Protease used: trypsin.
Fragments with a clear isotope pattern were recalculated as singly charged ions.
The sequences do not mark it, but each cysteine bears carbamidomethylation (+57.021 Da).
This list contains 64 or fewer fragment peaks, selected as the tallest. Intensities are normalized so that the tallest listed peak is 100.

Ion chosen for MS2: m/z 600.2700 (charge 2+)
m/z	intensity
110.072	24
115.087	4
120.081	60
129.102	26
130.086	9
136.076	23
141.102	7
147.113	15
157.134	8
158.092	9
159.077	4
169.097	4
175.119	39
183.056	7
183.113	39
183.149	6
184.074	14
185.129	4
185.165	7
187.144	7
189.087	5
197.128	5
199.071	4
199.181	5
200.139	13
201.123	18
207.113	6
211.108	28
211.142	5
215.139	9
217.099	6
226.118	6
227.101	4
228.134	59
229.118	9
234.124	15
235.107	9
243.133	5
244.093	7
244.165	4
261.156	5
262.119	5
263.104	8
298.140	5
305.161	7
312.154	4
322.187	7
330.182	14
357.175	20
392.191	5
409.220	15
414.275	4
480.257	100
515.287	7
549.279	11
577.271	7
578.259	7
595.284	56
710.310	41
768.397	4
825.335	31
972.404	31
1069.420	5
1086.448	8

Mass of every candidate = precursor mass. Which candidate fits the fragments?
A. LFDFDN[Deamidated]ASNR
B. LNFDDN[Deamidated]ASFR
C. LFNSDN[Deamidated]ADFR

Answer B: LNFDDN[Deamidated]ASFR.

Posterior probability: 0.99
Peak identities: 120.08 (F immonium), 158.09 (y1-NH3), 159.08 (AS internal), 175.12 (y1), 200.14 (a2), 207.11 (SF-CO internal), 211.11 (b2-NH3), 217.10 (SF-H2O internal), 228.13 (b2), 234.12 (NF-CO internal), 235.11 (SF internal), 262.12 (NF internal), 263.10 (FD internal), 305.16 (y2-NH3), 322.19 (y2), 392.19 (y3-NH3), 409.22 (y3), 480.26 (y4), 577.27 (y5-H2O), 578.26 (y5-NH3), 595.28 (y5), 710.31 (y6), 825.34 (y7), 972.40 (y8), 1069.42 (y9-NH3), 1086.45 (y9)